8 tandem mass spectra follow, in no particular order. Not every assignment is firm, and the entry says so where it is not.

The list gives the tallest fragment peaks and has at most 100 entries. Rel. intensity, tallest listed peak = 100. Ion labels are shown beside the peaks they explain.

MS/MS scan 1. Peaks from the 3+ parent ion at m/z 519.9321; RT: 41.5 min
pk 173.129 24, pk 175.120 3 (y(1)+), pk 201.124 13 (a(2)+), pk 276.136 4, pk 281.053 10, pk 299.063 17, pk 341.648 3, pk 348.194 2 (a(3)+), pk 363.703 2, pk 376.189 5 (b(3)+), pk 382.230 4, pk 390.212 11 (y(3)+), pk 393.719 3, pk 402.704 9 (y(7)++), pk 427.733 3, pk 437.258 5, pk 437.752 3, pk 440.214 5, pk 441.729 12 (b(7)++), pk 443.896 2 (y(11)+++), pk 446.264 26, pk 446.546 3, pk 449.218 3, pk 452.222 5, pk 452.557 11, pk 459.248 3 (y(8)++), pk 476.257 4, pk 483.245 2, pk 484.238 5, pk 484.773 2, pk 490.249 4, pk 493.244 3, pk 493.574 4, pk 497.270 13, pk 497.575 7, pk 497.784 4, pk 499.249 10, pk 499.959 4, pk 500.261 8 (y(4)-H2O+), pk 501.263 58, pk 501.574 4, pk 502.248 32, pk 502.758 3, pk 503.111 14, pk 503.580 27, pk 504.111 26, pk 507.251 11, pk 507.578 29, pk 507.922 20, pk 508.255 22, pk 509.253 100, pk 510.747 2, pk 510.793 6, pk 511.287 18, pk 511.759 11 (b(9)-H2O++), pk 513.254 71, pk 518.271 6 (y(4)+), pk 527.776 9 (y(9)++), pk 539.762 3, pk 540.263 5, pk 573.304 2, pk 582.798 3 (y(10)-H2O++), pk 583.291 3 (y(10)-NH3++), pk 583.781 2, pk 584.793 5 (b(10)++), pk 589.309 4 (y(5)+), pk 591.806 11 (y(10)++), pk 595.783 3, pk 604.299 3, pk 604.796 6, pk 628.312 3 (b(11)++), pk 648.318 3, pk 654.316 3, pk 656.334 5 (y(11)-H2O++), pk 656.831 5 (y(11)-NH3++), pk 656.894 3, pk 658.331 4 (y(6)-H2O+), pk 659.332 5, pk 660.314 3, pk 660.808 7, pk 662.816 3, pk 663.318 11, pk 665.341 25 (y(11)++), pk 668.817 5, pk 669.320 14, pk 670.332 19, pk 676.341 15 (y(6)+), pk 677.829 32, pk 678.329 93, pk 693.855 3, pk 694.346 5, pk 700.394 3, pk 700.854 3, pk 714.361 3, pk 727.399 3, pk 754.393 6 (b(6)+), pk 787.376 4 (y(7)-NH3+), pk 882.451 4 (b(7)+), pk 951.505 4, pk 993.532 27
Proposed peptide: [Formyl]-SIFQHIQSAQSQR
Match probability: 80%
Other contenders: S[Formyl]IFQHIQSAQSQR 5%; other 15%
Positional isomers that this scan does not fully resolve.

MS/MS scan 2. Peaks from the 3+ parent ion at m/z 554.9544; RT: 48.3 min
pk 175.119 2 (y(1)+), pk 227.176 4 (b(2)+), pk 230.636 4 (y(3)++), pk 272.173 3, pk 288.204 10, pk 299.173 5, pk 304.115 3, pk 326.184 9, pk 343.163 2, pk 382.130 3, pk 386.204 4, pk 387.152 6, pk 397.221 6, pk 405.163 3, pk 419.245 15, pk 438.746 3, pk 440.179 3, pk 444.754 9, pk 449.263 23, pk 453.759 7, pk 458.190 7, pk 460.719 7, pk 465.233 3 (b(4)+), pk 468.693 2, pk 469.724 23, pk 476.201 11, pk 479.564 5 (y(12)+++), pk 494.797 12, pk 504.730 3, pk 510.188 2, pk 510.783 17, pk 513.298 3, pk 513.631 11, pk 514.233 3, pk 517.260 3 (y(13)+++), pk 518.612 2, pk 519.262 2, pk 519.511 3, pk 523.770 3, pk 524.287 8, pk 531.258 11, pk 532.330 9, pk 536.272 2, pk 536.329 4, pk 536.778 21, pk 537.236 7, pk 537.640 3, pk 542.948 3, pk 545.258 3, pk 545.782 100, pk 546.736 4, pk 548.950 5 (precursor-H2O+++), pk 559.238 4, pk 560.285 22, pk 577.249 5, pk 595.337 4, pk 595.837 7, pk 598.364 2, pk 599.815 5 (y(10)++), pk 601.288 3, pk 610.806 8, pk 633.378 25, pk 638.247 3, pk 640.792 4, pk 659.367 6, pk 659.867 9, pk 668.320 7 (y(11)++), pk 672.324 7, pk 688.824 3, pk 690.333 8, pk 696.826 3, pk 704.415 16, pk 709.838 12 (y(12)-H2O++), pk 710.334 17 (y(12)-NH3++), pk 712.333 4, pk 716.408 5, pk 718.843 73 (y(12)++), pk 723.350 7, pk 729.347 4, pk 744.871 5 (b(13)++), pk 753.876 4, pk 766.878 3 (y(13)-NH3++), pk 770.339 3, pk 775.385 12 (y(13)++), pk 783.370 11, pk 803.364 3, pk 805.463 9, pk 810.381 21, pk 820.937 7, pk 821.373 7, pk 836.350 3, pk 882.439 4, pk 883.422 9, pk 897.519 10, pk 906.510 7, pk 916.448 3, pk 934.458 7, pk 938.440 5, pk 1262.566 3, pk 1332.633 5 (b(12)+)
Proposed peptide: IITDVIGNPEEERR + a sodium ion in place of a proton (+21.982 Da) (site open)
Match probability: 90%

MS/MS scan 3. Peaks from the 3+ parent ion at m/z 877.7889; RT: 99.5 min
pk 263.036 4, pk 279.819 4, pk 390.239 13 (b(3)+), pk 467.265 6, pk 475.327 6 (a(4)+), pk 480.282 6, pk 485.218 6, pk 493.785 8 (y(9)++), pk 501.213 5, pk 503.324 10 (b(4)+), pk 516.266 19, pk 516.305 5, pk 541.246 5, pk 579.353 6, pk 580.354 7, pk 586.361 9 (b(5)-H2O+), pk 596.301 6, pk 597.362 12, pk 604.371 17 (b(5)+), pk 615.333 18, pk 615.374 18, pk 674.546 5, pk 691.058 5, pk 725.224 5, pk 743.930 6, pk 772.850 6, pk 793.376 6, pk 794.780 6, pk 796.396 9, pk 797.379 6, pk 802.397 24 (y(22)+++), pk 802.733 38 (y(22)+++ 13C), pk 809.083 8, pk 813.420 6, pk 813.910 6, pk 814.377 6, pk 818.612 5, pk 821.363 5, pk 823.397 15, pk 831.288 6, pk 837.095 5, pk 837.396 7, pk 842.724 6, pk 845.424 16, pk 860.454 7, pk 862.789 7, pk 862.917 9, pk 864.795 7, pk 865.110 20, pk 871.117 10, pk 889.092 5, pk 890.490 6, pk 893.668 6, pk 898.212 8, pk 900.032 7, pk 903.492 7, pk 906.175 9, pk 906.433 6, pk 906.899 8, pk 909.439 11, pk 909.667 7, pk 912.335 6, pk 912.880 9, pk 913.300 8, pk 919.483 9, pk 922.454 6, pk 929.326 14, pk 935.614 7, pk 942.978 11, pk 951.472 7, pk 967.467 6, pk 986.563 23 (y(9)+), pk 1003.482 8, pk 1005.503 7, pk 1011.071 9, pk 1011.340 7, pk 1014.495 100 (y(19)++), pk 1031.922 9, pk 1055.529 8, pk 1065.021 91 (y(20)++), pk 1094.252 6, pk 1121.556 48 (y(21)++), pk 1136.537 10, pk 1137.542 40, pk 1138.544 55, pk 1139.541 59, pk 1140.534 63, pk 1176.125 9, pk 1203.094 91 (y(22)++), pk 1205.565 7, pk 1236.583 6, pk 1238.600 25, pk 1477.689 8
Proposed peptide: LLYITPEMAASASFQPTLNSLVSR with a sodium ion in place of a proton (+21.982 Da); the site is not settled
Match probability: 40%
Other contenders: other 60%

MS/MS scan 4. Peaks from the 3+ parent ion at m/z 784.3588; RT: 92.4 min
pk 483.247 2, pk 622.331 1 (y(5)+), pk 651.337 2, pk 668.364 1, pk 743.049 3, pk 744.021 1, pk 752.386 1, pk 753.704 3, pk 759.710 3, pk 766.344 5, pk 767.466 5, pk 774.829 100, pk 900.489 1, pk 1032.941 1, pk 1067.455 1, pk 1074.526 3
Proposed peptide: QLEDDGEFYM[Oxidation]IGSEVGNYLR
Match probability: 30%
Other contenders: other 70%

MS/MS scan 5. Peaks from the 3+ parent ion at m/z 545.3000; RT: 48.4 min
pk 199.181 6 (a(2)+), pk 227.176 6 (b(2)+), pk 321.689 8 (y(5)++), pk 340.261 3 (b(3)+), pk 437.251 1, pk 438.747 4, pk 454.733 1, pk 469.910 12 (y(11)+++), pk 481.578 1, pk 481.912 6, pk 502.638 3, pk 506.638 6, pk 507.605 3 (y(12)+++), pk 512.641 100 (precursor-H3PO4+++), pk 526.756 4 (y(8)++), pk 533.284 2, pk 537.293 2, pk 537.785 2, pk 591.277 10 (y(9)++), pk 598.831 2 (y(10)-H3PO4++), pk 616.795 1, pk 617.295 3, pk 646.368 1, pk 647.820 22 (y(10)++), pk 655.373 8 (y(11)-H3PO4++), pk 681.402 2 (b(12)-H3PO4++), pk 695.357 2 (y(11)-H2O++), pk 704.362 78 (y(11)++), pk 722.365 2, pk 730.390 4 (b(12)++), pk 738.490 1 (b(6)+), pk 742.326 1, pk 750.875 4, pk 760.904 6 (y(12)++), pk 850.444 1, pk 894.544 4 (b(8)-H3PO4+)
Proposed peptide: LLLLERSS[Phospho]PVRDR
Match probability: 80%
Other contenders: LLLLERS[Phospho]SPVRDR 20%
Positional isomers that this scan does not fully resolve.

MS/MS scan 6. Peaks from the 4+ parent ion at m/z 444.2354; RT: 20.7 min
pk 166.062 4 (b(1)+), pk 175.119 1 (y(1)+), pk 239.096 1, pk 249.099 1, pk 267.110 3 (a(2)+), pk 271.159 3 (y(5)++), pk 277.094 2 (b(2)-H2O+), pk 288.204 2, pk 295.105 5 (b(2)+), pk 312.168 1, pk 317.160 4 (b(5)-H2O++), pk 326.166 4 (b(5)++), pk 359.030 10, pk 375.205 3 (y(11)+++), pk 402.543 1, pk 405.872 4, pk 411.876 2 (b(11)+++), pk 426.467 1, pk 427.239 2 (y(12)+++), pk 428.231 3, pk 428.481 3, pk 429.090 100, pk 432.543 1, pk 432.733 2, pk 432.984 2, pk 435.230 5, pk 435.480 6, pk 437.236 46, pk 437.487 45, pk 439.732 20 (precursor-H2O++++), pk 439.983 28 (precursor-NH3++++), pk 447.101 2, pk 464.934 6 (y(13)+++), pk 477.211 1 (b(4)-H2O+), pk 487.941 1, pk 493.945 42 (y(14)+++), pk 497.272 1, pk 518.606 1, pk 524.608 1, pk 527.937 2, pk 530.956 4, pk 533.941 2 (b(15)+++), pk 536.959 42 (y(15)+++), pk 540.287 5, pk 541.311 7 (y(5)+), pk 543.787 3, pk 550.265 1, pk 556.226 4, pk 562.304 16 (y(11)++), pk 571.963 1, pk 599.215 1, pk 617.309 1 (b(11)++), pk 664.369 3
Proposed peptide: [Formyl]-HESLRPGGQSRPPTAR
Match probability: 35%
Other contenders: other 65%

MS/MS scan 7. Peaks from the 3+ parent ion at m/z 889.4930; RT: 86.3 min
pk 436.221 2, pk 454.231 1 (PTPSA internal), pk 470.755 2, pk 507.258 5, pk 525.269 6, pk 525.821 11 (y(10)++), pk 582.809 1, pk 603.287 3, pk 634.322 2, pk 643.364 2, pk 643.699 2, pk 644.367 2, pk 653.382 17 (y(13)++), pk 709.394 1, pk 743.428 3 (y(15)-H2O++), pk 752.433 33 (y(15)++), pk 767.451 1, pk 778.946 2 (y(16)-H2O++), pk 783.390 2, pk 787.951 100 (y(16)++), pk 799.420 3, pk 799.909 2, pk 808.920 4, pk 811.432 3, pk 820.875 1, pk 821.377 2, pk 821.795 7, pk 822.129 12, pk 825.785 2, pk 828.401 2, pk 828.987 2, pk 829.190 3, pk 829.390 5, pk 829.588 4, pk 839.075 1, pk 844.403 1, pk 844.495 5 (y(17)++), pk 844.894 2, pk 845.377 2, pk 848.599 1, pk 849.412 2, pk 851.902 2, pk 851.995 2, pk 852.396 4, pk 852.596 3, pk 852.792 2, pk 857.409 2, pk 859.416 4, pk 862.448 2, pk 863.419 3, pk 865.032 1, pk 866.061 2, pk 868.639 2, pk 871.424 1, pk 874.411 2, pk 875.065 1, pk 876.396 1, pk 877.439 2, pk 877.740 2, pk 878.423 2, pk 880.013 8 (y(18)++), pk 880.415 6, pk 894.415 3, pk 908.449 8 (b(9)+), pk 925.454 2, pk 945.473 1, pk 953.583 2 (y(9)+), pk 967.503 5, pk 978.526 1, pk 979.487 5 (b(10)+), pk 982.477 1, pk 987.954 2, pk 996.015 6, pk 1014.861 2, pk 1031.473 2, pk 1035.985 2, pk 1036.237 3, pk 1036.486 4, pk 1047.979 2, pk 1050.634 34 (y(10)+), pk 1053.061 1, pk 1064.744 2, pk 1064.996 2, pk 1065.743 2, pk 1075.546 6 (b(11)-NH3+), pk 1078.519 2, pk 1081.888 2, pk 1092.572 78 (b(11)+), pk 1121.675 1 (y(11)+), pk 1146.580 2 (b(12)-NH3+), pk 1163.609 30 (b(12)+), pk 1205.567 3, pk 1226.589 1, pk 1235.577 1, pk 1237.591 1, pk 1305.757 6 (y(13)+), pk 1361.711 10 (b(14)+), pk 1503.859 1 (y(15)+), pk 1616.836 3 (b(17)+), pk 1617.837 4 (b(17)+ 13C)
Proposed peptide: ANPPNSDLVALAPTPSAPPPTLALVSR
Match probability: 90%
Modifications: none

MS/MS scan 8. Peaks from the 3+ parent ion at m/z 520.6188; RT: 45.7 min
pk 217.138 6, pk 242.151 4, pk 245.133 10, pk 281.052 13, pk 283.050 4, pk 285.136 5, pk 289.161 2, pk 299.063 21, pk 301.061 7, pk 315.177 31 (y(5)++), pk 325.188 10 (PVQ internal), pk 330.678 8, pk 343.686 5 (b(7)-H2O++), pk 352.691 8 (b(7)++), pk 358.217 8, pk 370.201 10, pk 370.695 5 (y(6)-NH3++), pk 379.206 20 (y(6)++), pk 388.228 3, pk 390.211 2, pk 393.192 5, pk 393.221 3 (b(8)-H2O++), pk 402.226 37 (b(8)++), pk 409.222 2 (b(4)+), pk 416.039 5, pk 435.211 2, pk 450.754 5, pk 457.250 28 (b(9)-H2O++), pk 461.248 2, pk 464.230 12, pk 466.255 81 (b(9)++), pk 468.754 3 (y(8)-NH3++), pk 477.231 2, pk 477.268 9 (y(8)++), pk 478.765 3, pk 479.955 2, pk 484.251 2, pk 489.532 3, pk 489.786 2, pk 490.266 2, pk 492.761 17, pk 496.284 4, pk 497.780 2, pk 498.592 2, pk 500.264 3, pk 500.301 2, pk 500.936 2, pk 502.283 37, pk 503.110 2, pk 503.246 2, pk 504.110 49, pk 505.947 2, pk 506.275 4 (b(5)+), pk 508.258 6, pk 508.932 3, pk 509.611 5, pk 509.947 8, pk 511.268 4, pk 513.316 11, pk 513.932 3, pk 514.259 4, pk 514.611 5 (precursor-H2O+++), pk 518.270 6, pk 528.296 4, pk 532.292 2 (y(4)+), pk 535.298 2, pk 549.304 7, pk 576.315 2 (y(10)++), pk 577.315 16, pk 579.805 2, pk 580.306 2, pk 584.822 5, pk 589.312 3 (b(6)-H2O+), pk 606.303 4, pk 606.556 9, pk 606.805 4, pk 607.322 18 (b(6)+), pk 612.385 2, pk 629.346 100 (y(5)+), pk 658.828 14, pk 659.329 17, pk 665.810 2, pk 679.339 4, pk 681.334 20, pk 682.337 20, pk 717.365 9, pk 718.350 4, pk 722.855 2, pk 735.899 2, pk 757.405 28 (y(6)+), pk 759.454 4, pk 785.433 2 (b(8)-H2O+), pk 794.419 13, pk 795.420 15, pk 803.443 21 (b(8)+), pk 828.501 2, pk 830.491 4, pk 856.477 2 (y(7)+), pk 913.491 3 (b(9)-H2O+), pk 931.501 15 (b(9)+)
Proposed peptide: SHIAPTPVQPPM[Oxidation]IR
Match probability: 98%
Modifications: oxidation on M12

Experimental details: Origin (species): Mus musculus. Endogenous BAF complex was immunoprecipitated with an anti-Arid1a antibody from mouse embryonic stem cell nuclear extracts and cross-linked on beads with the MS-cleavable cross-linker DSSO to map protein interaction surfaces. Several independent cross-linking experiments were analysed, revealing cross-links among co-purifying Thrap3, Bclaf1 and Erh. The sample: strain: mouse embryonic stem cells; material: nuclear extract; treatment: DSSO cross-linking; extract: anti-ARID1A immunoprecipitation, high-pH reversed-phase fractionated. Digestion of the proteins employed trypsin. Instrument: Orbitrap Fusion Lumos, CID.